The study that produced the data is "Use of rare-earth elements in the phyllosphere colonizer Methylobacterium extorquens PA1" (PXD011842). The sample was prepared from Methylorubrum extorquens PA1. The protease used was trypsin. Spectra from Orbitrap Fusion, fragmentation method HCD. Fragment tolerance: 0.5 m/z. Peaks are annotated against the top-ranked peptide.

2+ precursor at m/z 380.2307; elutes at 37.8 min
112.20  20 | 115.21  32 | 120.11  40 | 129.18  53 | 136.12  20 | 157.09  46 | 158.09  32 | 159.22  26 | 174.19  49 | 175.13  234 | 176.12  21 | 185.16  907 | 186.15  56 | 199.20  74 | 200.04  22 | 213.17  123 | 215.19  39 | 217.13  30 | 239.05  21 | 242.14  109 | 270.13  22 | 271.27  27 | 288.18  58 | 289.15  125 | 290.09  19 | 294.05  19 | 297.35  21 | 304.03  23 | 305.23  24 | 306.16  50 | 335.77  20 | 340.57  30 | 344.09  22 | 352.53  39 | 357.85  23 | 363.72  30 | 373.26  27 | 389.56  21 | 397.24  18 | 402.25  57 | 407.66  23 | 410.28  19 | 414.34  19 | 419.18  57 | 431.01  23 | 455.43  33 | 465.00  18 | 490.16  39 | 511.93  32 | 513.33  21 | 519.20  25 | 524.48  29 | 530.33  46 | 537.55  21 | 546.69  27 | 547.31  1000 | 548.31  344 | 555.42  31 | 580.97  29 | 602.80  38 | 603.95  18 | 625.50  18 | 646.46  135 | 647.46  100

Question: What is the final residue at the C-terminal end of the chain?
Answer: Arginine, symbol R.

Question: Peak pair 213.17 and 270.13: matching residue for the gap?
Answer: Gap: 56.96 | Match: glycine (G) | Residue mass: 57.02

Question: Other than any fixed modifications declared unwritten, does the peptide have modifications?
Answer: No, none.

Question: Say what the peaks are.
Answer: 157.09 [y1-H2O], 175.13 [y1], 185.16 [a2], 213.17 [b2], 242.14 [a3], 270.13 [b3], 288.18 [y2-H2O], 289.15 [y2-NH3], 306.16 [y2], 402.25 [y3-NH3], 419.18 [y3], 547.31 [y5], 548.31 [y5 M+1], 646.46 [y6]

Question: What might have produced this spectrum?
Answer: LVGALMR
Estimated probability: 99%
Other possibilities: none in contention

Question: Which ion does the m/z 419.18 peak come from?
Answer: The ion at m/z 419.18 is y3, corresponding to the last 3 residues (LMR), charge 1+.

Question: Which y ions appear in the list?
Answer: y1, y2, y3, y5 and y6.